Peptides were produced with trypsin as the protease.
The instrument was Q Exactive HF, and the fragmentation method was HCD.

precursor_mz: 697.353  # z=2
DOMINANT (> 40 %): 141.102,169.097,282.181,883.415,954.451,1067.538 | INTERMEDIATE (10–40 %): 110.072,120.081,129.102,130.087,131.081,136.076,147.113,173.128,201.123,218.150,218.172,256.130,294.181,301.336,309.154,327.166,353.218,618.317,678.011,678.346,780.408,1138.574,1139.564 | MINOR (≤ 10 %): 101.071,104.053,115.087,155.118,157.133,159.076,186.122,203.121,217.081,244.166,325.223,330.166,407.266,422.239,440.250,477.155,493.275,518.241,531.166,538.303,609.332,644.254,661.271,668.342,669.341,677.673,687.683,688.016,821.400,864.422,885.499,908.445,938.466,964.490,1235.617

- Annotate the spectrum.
    104.05 immonium M
  120.08 immonium F
  129.10 y1-H2O
  130.09 y1-NH3
  131.08 a2
  141.10 AP-CO internal
  147.11 y1
  159.08 b2
  169.10 AP internal
  256.13 b3
  282.18 PAL internal
  294.18 y2
  309.15 b4-H2O
  327.17 b4
  353.22 APAL internal
  407.27 y3
  422.24 b5-H2O
  440.25 b5
  493.28 b6-H2O
  538.30 y4
  618.32 y12^2
  780.41 y7
  883.42 y8
  954.45 y9
  1067.54 y10
  1138.57 y11
  1235.62 y12

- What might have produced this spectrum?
  SAPALACGNAMIFK 99%